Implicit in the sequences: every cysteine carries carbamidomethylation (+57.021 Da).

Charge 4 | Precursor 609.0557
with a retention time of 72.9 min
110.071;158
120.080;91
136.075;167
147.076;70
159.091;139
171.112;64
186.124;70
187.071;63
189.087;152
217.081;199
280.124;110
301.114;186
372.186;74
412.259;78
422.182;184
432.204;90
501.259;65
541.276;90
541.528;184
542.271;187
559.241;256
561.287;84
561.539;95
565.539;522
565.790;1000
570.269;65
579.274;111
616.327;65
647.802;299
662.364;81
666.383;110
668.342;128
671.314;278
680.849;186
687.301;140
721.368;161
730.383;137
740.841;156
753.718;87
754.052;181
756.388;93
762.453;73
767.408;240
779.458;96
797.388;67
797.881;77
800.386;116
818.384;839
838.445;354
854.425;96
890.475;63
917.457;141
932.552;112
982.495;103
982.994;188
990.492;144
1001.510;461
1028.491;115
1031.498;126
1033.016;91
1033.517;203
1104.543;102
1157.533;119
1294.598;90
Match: SSPPTGSLLLWHEEVLQHSCR
Confidence: 99%
PTMs: only the fixed ones; Calculated monoisotopic mass: 2432.1907 Da; Precursor mass error: +1.2 ppm; Share of listed intensity explained: 48%; Bonds covered: 13 of 20; Protein match: Transmembrane protein (TGME49_232000, A0A125YJJ8); Location: 444-464; Neutral mass: 2432.194 Da; Order not shown by the fragments: G6-L9, E14-V15, S19-R21
Marked peaks: 110.071: immonium H, 147.076: a2, 159.091: immonium W, 280.124: y4^2+, 422.182: y3, 432.204: y10^3+, 541.276: y18^4+, 541.528: y18^4+ M+1, 559.241: y4, 565.539: y19^4+, 565.790: y19^4+ M+1, 570.269: y9-H2O^2+, 579.274: y9^2+, 647.802: y10^2+, 687.301: y5, 721.368: y18^3+, 740.841: y11^2+, 753.718: y19^3+, 754.052: y19^3+ M+1, 797.388: y12^2+, 800.386: y6, 982.495: y16^2+, 982.994: y16^2+ M+1, 1028.491: y8, 1033.016: y17^2+, 1033.517: y17^2+ M+1, 1157.533: y9, 1294.598: y10
Probable co-eluting peptide: GENVFEGYFR, 2+, precursor 609.28. Ions: 187.071: b2, 301.114: b3, 542.271: y4, 671.314: y5, 818.384: y6, 917.457: y7, 1031.498: y8

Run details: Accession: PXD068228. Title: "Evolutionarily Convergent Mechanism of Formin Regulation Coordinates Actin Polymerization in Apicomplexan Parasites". This sample is of Toxoplasma gondii ME49 origin. Sample conditions: strain: ME49; extract: in-gel tryptic digest. Peptides were generated by digestion with trypsin. Spectrometer: Orbitrap Eclipse.